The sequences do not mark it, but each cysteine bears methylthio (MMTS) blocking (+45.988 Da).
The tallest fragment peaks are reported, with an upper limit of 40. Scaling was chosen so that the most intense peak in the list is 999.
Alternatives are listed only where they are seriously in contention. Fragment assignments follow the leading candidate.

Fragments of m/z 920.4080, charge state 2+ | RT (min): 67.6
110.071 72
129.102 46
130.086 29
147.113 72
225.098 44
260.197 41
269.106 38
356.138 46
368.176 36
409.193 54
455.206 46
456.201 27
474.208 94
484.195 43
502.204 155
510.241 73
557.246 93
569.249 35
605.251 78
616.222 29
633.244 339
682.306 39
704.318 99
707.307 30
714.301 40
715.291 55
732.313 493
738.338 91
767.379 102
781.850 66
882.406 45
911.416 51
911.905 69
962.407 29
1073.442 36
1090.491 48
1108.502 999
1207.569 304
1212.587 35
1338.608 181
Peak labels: y(10) 1108.502 | b(6) 732.313 | b(5) 633.244 | y(11) 1207.569 | y(12) 1338.608 | b(4) 502.204 | y(7) 767.379 | a(6) 704.318 | a(4) 474.208 | y(13)^2 738.338 | a(5) 605.251 | y(4) 510.241 | y(1) 147.113 | immonium H 110.071 | y(14)^2 781.850 | b(6)-NH3 715.291 | y(3) 409.193 | y(10)-H2O 1090.491 | int SHMV 455.206 | int SHM 356.138 | y(1)-H2O 129.102 | y(8) 882.406 | int SH 225.098 | b(4)-H2O 484.195 | y(2) 260.197 | b(6)-H2O 714.301 | int HM 269.106 | int HMV 368.176 | b(9) 1073.442 | b(13)-H2O^2 707.307 | y(1)-NH3 130.086 | b(5)-NH3 616.222
Possible peptides: {"YNSHMVPEDGSLTCLK": "99%"}
Elemental formula: C77H122N20O26S3 | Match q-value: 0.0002

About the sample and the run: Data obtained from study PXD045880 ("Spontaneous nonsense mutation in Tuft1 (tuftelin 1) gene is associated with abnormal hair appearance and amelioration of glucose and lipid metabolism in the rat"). The biological material was derived from Rattus norvegicus. Conditions of this sample: strain: BXH6 recombinant inbred; material: liver; genotype: Tuft1 nonsense mutant. Protease: trypsin. Acquisition: HCD on Orbitrap Exploris 480.